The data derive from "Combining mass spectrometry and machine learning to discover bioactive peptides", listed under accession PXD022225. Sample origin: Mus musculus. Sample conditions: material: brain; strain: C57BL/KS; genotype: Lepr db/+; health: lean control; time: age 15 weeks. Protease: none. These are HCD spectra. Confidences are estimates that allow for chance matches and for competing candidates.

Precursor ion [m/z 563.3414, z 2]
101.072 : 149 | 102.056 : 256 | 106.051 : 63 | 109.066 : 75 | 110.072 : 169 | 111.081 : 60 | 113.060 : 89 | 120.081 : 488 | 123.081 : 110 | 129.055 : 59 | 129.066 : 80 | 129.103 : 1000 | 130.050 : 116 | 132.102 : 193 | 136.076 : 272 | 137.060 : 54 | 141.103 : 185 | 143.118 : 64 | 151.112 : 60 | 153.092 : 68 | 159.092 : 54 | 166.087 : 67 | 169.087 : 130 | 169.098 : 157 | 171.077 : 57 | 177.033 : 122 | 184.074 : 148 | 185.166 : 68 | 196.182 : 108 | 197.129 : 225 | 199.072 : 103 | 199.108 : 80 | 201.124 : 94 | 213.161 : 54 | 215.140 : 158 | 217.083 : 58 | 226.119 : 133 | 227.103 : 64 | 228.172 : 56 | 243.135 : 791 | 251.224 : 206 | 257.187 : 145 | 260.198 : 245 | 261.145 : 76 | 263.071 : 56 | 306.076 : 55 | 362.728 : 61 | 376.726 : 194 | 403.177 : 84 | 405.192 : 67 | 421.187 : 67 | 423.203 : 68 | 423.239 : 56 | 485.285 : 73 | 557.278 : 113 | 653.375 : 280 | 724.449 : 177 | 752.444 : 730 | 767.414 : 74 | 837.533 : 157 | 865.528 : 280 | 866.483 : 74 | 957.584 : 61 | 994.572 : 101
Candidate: PAGLM(+15.99)APLVKL
Reliability: 90%
Also possible: nothing close
Mods: oxidation on M5
Molecular formula: C52H92N12O13S
Calculated mass: 1124.6628 Da
Share of listed intensity explained: 14%
Cleavages seen: 6 of 10
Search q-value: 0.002
From protein: Calcium homeostasis endoplasmic reticulum protein (Cherp, Q8CGZ0)
Precursor neutral mass: 1124.668 Da
Stretches of unproven order: P1-A2, L4-A6, P7-L8
Annotated peaks: 132.102 [y1], 141.103 [a2], 169.098 [b2], 226.119 [b3], 260.198 [y2], 557.278 [b6], 767.414 [b8], 866.483 [b9], 957.584 [y9], 994.572 [b10]
Probably mixed in: QRSIPAVLEI (2+, m/z 563.33): 261.145 [y2], 485.285 [b4], 653.375 [b6], 752.444 [b7], 865.528 [b8]